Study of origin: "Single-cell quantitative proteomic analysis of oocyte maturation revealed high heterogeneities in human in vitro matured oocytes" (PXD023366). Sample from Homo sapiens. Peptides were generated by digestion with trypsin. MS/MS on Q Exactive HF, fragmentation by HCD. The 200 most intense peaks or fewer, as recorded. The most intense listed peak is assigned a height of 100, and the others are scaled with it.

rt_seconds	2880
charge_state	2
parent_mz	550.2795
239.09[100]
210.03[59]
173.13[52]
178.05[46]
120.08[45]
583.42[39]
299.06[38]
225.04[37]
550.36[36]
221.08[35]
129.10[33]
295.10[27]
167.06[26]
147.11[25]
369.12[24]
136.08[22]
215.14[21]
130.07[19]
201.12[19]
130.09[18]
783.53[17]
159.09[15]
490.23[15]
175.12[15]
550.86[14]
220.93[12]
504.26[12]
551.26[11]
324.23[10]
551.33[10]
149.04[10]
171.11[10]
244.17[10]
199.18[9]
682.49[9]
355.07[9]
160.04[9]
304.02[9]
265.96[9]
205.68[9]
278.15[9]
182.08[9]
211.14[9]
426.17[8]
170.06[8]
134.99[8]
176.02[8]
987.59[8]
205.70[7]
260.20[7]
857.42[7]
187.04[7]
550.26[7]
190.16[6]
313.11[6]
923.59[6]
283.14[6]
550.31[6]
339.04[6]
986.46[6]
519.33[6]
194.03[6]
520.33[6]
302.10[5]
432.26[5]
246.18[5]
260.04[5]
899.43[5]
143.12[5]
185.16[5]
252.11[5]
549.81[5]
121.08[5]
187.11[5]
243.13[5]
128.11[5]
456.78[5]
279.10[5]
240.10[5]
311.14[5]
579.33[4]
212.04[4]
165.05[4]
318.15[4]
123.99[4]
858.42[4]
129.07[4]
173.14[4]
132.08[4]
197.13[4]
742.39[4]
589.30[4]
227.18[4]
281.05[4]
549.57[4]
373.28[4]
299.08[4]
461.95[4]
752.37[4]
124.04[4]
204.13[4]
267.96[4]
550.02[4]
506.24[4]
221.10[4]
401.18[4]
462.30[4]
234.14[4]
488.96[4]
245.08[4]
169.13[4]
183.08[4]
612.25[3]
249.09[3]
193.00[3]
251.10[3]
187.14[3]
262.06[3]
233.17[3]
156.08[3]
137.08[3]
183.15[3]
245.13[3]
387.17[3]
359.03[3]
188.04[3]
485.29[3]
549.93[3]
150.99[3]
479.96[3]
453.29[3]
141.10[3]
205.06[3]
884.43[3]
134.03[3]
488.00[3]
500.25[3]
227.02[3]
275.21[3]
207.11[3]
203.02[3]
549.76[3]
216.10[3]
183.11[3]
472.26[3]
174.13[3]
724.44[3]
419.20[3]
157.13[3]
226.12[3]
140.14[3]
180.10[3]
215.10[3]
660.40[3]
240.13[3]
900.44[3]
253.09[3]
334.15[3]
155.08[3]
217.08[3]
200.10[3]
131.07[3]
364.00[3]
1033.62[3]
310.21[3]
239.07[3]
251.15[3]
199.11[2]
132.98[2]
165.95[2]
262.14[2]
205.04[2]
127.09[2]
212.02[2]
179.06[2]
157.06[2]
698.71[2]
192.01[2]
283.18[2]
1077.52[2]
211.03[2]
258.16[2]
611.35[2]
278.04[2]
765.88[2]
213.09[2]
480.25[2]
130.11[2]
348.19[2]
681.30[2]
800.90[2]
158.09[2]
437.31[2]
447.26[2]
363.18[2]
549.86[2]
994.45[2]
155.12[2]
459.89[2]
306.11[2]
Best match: LEDYFWVK 98%
Mods: none | Monoisotopic mass: 1098.5386 Da | Precursor mass error: +5.3 ppm | Intensity explained: 15% | Protein match: CMP-N-acetylneuraminate-beta-galactosamide-alpha-2,3-sialyltransferase 4 (ST3GAL4, Q11206) | Organism: Homo sapiens | Stretches of unproven order: none
Identified fragments:
* 120.08 = immonium F
* 129.10 = y1-H2O
* 147.11 = y1
* 136.08 = immonium Y
* 215.14 = a2
* 130.09 = y1-NH3
* 159.09 = immonium W
* 857.42 = y6
* 986.46 = y7
* 432.26 = y3
* 246.18 = y2
* 121.08 = immonium F iso1
* 243.13 = b2
* 579.33 = y4
* 858.42 = y6 iso1
* 742.39 = y5
* 137.08 = immonium Y iso1
* 130.11 = y1-H2O iso1
* 363.18 = y5-NH3(2+)
Likely interfering peptide: LGM(ox)TVPLILK [z=2] - b2 171.11, y2 260.20, b3 318.15, y3 373.28, y5 583.42, y6 682.49, y7 783.53, y9 987.59